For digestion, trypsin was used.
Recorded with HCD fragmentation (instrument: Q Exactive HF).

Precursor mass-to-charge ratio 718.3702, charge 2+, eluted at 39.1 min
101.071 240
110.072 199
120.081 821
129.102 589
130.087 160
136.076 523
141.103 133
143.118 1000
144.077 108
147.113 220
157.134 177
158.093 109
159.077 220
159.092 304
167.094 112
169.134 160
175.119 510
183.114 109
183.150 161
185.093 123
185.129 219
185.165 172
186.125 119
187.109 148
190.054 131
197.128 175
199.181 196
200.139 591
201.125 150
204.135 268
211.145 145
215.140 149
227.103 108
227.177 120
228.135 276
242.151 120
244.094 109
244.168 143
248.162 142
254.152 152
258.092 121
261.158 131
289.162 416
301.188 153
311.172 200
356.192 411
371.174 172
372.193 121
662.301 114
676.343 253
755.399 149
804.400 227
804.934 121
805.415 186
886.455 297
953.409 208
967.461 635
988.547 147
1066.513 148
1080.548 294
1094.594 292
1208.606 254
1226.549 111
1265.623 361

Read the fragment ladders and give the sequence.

For the precursor at m/z 718.3702 in charge state 2+, the neutral mass is 1434.726 Da.

y series, read from the C-terminus, starting from water plus a proton (19.018):
y1 175.119: +156.101 = R
y(n) 676.343: +501.224 = an unresolved gap
y(n) 804.400: +128.057 = Q
y(n) 967.461: +163.061 = Y
y(n) 1080.548: +113.087 = L/I
y(n) 1208.606: +128.058 = Q
y(n) 1265.623: +57.017 = G
How far from the last y ion to MH+? 170.11 = L/I with the terminal +57.02

With a proton (1.007) as the starting point, the b ladder from the N-terminus reads:
b2 228.135: +227.128 = possibly A + R, or L/I + N, or Q + V (order not shown)
b3 356.192: +128.057 = Q

Together the steps give [+57.0215]-LGQLYQ[501.224]R, with each open stretch written as its mass. Mass does not tell L from I, so L stands for either.

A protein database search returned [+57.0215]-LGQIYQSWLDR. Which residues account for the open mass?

501.224 = SWLD (calculated 501.222)
The whole peptide comes to 1434.726 Da, against 1434.726 measured.

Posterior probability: 85%
Fragment ions: 143.12 = a1; 967.46 = y7; 200.14 = a2; 136.08 = imm(Y); 175.12 = y1; 356.19 = b3; 1265.62 = y10; 159.09 = imm(W); 1080.55 = y8; 228.14 = b2; 1208.61 = y9; 676.34 = y5; 101.07 = imm(Q); 804.40 = y6; 158.09 = y1-NH3